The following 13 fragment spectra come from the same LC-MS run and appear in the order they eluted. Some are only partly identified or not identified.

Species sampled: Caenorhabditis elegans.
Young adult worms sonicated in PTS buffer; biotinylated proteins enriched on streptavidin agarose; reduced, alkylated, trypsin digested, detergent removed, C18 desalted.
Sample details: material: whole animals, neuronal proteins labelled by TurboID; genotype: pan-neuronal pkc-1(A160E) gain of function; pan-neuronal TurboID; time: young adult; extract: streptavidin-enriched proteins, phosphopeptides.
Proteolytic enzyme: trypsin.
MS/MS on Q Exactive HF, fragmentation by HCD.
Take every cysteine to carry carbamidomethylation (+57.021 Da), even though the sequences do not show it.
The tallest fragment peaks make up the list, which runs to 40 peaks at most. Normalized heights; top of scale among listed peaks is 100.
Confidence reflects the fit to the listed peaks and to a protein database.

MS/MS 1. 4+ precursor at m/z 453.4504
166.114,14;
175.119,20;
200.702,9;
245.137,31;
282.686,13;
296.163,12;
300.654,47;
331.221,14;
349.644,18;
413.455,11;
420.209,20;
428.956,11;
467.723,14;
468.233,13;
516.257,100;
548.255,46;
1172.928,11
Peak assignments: 175.119 -> y1 +R; 331.221 -> y2 +R; 166.114 -> y2 2+; 548.255 -> y9 2+; 516.257 -> y9-CH4SO 2+; 420.209 -> b4-H3PO4; 349.644 -> b6-H2O 2+; 428.956 -> precursor-H3PO4 4+; 296.163 -> int. PTP
Peptide call: RGHS[Phospho]PTPGQYM[Oxidation]GDRR 75%; alternatively RGHSPT[Phospho]PGQYM[Oxidation]GDRR 15%
Localization is not certain.
Species: Caenorhabditis elegans | Precursor neutral mass: 1809.772 Da

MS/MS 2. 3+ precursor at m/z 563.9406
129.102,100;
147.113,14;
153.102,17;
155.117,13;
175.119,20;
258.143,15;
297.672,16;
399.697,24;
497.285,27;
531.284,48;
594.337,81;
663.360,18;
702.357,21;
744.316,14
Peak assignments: 175.119 -> y1 +R; 497.285 -> y4 +PPQ; 594.337 -> y5 +P; 297.672 -> y5 2+; 702.357 -> b6; 663.360 -> y6-H3PO4; 744.316 -> y6-NH3; 399.697 -> b7-H2O 2+; 531.284 -> precursor-H3PO4 3+
Peptide call: RTDSNKNLS[Phospho]PPPQR 85%
Explained intensity: 63% | Species: Caenorhabditis elegans | Precursor neutral mass: 1688.800 Da | Order not shown by the fragments: R1-K6, N7-S9, P11-Q13

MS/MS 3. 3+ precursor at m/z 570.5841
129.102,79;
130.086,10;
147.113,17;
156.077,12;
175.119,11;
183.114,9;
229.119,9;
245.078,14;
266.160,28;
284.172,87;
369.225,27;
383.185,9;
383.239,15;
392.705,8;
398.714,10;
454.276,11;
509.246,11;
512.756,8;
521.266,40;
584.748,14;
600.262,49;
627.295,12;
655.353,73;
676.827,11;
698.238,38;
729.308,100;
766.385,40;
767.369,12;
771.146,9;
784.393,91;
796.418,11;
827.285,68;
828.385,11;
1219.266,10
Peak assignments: 147.113 -> y1 +K; 284.172 -> y2 +H; 383.239 -> y3 +V; 454.276 -> y4 +A; 655.353 -> y6 +SN; 784.393 -> y7 +E; 392.705 -> y7 2+; 698.238 -> b6; 827.285 -> b7 +E; 129.102 -> y1-H2O; 130.086 -> y1-NH3; 266.160 -> y2-H2O; 766.385 -> y7-H2O; 767.369 -> y7-NH3; 600.262 -> b6-H3PO4; 729.308 -> b7-H3PO4; 229.119 -> int. EV; 245.078 -> int. DE
Peptide call: KS[Phospho]ADTDEVESNAVHK 75%; alternatively KSADT[Phospho]DEVESNAVHK 25%
Localization is not certain.
Species: Caenorhabditis elegans | Precursor neutral mass: 1708.730 Da

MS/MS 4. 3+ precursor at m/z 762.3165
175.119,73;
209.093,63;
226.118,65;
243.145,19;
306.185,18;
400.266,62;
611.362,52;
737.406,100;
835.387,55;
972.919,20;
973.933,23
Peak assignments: 175.119 -> y1 +R; 400.266 -> y3 +PK; 611.362 -> y5 +PN; 306.185 -> y5 2+; 835.387 -> y7 +GS[Phospho]; 243.145 -> b2 +NK; 737.406 -> y7-H3PO4; 972.919 -> y17-H3PO4 2+; 226.118 -> b2-NH3
Peptide call: NKSENEEDDM[Oxidation]ELGS[Phospho]PNPKR 90%
Explained intensity: 84% | Species: Caenorhabditis elegans | Precursor neutral mass: 2283.928 Da | Order not shown by the fragments: N1-K2, S3-L12, G13-S14, P15-N16, P17-K18

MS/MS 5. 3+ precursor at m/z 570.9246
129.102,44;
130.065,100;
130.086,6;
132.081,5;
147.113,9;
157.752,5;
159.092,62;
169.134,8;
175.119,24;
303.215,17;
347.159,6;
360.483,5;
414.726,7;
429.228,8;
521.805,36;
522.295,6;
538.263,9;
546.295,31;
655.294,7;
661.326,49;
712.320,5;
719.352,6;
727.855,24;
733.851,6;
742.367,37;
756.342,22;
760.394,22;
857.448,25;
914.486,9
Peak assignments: 175.119 -> y1 +R; 303.215 -> y2 +K; 546.295 -> y4 +NE; 661.326 -> y5 +D; 760.394 -> y6 +V; 857.448 -> y7 +P; 429.228 -> y7 2+; 655.294 -> b5-H3PO4; 756.342 -> b6-H3PO4; 538.263 -> precursor-H3PO4 3+; 159.092 -> immonium W
Peptide call: WS[Phospho]RENTPVDNEKR 70%; alternatively WSRENT[Phospho]PVDNEKR 25%
Localization is not certain.
Species: Caenorhabditis elegans | Precursor neutral mass: 1709.752 Da

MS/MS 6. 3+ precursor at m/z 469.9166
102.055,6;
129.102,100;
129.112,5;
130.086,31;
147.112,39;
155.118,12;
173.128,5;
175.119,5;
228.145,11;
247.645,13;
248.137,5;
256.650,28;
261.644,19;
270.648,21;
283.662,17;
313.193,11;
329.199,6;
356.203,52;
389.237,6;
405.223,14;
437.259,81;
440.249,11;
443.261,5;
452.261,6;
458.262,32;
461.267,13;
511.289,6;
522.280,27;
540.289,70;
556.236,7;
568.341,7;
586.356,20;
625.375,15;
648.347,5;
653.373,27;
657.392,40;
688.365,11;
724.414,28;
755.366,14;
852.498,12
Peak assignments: 147.112 -> y1 +K; 389.237 -> y3 +LE; 556.236 -> y4 +S[Phospho]; 755.366 -> y6 +AK; 228.145 -> b2 +AR; 356.203 -> b3 +Q; 540.289 -> b5 +PS; 270.648 -> b5 2+; 653.373 -> b6 +I; 724.414 -> b7 +A; 852.498 -> b8 +K; 129.102 -> y1-H2O; 130.086 -> y1-NH3; 458.262 -> y4-H3PO4; 586.356 -> y5-H3PO4; 657.392 -> y6-H3PO4; 329.199 -> y6-H3PO4 2+; 522.280 -> b5-H2O; 261.644 -> b5-H2O 2+; 461.267 -> b9-H3PO4 2+; 625.375 -> a6; 437.259 -> precursor-H3PO4 3+; 102.055 -> immonium E; 129.112 -> immonium R
Peptide call: ARQPSIAKS[Phospho]LEK 99%
Explained intensity: 81% | Species: Caenorhabditis elegans | Precursor neutral mass: 1406.728 Da | Order not shown by the fragments: A1-R2, P4-S5, L10-E11

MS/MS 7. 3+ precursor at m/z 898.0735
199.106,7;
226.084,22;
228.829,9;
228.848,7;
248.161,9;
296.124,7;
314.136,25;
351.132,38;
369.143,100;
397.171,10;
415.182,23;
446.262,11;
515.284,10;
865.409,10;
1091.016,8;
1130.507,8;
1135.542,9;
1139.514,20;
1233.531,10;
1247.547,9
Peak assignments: 248.161 -> y2 +TK; 446.262 -> y4 +PT; 1233.531 -> y11; 1139.514 -> y23 2+; 199.106 -> b2 +TP; 314.136 -> b3 +D; 415.182 -> b4 +T; 1247.547 -> b14; 515.284 -> y5-H3PO4; 1135.542 -> y11-H3PO4; 1130.507 -> y23-H2O 2+; 296.124 -> b3-H2O; 397.171 -> b4-H2O; 865.409 -> precursor-H3PO4 3+
Peptide call: TPDTPTTSSGSASGIVTSCSGKS[Phospho]PTTK 75%
Precursor neutral mass: 2691.199 Da

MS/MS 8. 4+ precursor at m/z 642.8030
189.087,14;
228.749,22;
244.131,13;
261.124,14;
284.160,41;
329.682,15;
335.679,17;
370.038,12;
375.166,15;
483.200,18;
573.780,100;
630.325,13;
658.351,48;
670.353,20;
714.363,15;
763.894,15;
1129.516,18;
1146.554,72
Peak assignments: 658.351 -> y5; 329.682 -> y5 2+; 1146.554 -> y9; 573.780 -> y9 2+; 630.325 -> y10 2+ +I; 244.131 -> b3 +GVS; 1129.516 -> y9-NH3; 189.087 -> int. ST; 261.124 -> int. PY; 375.166 -> int. PYN
Peptide call: GVSTPHT[Phospho]PSEVHIPYNNPEKER 25%; alternatively GVST[Phospho]PHTPSEVHIPYNNPEKER 20%; alternatively GVSTPHTPS[Phospho]EVHIPYNNPEKER 10%
Localization is not certain.
Precursor neutral mass: 2567.183 Da

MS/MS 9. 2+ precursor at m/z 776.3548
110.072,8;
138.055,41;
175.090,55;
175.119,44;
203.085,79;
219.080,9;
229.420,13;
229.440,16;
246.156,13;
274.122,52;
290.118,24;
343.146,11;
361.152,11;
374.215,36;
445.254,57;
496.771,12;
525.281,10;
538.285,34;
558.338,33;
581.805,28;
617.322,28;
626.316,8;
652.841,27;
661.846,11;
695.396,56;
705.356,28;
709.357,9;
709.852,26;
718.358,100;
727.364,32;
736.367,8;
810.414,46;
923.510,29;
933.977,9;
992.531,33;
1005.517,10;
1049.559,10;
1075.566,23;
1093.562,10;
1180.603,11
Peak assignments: 175.119 -> y1 +R; 246.156 -> y2 +A; 374.215 -> y4 +GA; 445.254 -> y5 +A; 558.338 -> y6 +L; 695.396 -> y7 +H; 810.414 -> y8 +D; 923.510 -> y9 +I; 203.085 -> b2 +MA; 274.122 -> b3 +A; 361.152 -> b4 +S; 992.531 -> y10-H3PO4; 496.771 -> y10-H3PO4 2+; 1093.562 -> y11-H3PO4; 1180.603 -> y12-H3PO4; 661.846 -> y14-H3PO4 2+; 343.146 -> b4-H2O; 175.090 -> a2; 727.364 -> precursor-H3PO4 2+; 110.072 -> immonium H
Peptide call: MAASTS[Phospho]IDHLAGAAR 98%
Explained intensity: 58% | Species: Caenorhabditis elegans | Precursor neutral mass: 1550.695 Da | Order not shown by the fragments: M1-A2, T5-S6, G12-A13

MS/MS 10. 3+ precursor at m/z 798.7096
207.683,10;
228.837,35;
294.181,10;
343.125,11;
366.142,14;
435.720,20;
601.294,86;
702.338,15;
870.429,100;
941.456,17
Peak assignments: 601.294 -> y5; 702.338 -> y6 +T; 870.429 -> y8 +PA; 435.720 -> y8 2+; 941.456 -> y9 +A; 366.142 -> b3 +ALT[Phospho]
Peptide call: ALT[Phospho]PIDTTSLASSDAPATPDQNK 50%
Precursor neutral mass: 2393.107 Da

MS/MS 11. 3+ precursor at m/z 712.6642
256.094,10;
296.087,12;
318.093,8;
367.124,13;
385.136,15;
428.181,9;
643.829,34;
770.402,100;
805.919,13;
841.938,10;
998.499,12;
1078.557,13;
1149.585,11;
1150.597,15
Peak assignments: 1078.557 -> y9; 1149.585 -> y10 +A; 643.829 -> y11 2+ +H; 770.402 -> y14 2+ +PGV; 805.919 -> y15 2+ +A; 256.094 -> b3-H3PO4; 428.181 -> b5-H3PO4; 1150.597 -> y10 isotope
Peptide call: AS[Phospho]DTAAPGVHADQSDVIVFR 75%; alternatively ASDT[Phospho]AAPGVHADQSDVIVFR 15%
Localization is not certain.
Species: Caenorhabditis elegans | Precursor neutral mass: 2134.971 Da

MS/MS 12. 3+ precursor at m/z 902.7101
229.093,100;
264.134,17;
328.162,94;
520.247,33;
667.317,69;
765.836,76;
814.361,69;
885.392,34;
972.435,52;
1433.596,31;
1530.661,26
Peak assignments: 520.247 -> y5; 667.317 -> y6 +F; 885.392 -> y8 +SM; 1433.596 -> y13; 1530.661 -> y14 +P; 765.836 -> y14 2+; 814.361 -> y15 2+ +P; 229.093 -> b2 +NN; 328.162 -> b3 +V
Peptide call: NNVVDDS[Phospho]PASPPPSNYSSMFGSSNR 60%; alternatively NNVVDDSPAS[Phospho]PPPSNYSSMFGSSNR 30%
Localization is not certain.
Species: Caenorhabditis elegans | Precursor neutral mass: 2705.108 Da

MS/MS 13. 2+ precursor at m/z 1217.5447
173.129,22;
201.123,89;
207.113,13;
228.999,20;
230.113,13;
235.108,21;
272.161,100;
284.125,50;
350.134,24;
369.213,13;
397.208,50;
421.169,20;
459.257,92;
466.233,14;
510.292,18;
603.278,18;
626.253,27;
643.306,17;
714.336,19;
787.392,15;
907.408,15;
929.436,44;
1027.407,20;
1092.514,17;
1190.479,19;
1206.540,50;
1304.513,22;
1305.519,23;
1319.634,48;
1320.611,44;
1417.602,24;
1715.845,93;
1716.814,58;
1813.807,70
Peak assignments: 459.257 -> y4; 626.253 -> y5 +S[Phospho]; 1027.407 -> y9; 1190.479 -> y10 +Y; 1304.513 -> y11 +N; 1417.602 -> y12 +I; 1813.807 -> y16; 907.408 -> y16 2+; 201.123 -> b2 +SI; 272.161 -> b3 +A; 643.306 -> y6-H3PO4; 714.336 -> y7-H3PO4; 929.436 -> y9-H3PO4; 1092.514 -> y10-H3PO4; 1206.540 -> y11-H3PO4; 1319.634 -> y12-H3PO4; 1715.845 -> y16-H3PO4; 603.278 -> b6-H2O; 173.129 -> a2; 207.113 -> int. AY-CO; 235.108 -> int. AY; 284.125 -> int. GEP; 350.134 -> int. YGE; 397.208 -> int. PDAL; 421.169 -> int. AYGE; 510.292 -> int. PDALI; 1305.519 -> y11 isotope
Peptide call: SIAYGEPDALINYSQADS[Phospho]PSQK 99%
Explained intensity: 85% | Species: Caenorhabditis elegans | Precursor neutral mass: 2433.075 Da | Order not shown by the fragments: S1-I2, Y4-E6, P7-L10, S14-D17, P19-K22